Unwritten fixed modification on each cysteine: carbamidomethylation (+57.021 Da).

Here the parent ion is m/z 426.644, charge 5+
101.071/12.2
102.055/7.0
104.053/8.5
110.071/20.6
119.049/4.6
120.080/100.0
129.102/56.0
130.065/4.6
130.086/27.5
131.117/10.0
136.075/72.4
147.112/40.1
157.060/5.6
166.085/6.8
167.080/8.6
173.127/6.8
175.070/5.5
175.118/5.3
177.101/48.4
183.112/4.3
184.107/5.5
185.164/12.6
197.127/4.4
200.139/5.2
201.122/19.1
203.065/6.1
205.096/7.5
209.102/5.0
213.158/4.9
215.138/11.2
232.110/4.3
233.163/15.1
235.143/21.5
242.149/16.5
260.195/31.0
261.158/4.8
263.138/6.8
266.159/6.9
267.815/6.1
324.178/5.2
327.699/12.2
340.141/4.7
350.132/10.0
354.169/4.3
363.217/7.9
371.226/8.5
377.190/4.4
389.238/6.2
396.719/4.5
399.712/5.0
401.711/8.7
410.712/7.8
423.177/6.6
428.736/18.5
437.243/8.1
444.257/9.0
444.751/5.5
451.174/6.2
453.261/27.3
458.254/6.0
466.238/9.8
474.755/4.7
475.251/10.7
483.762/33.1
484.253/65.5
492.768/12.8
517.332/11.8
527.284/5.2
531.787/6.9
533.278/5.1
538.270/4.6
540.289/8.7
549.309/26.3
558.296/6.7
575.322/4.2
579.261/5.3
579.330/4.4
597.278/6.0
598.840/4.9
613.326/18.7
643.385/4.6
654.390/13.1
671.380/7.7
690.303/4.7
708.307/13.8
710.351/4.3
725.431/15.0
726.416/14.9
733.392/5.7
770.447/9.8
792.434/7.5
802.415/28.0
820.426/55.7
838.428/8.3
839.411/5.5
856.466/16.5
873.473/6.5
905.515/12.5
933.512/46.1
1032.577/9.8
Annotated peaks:
y1	147.112
y2	260.195
y3	389.238
y4	517.332
y5	654.390
y5²⁺	327.699
y6	725.431
y6²⁺	363.217
y7	856.466
y7²⁺	428.736
y8²⁺	492.768
y9²⁺	549.309
y10²⁺	598.840
b2	263.138
b4	533.278
b6	733.392
b7	820.426
b8	933.512
b9	1032.577
y1-H2O	129.102
y1-NH3	130.086
y3-H2O	371.226
y8-H2O²⁺	483.762
y8-NH3²⁺	484.253
b7-H2O	802.415
b7-H2O²⁺	401.711
b8-H2O²⁺	458.254
a2	235.143
a7	792.434
a8	905.515
internal SS-H2O	157.060
internal LS-CO	173.127
internal SS	175.070
internal LS-H2O	183.112
internal LV-CO	185.164
internal LS	201.122
internal AH	209.102
internal LV	213.158
internal IQ	242.149
internal HK	266.159
internal MAH	340.141
internal RLSS	444.257
internal AHKE	466.238
immonium Q	101.071
immonium E	102.055
immonium M	104.053
immonium H	110.071
immonium Y	136.075
Sequence: YVNRLSSLVIQMAHKEIK
Chance of being right: 0.99
PTMs: none; Theoretical neutral mass: 2128.1827 Da; Taxon: Homo sapiens; Observed mass: 2128.184 Da; Order taken from the database: Y1-V2, N3-R4, L5-S6

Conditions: Derived from Homo sapiens. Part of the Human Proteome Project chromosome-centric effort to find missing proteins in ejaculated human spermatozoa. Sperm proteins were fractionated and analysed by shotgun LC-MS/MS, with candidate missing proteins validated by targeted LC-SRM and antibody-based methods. Experimental condition: material: ejaculated spermatozoa. MS/MS fragmentation: HCD.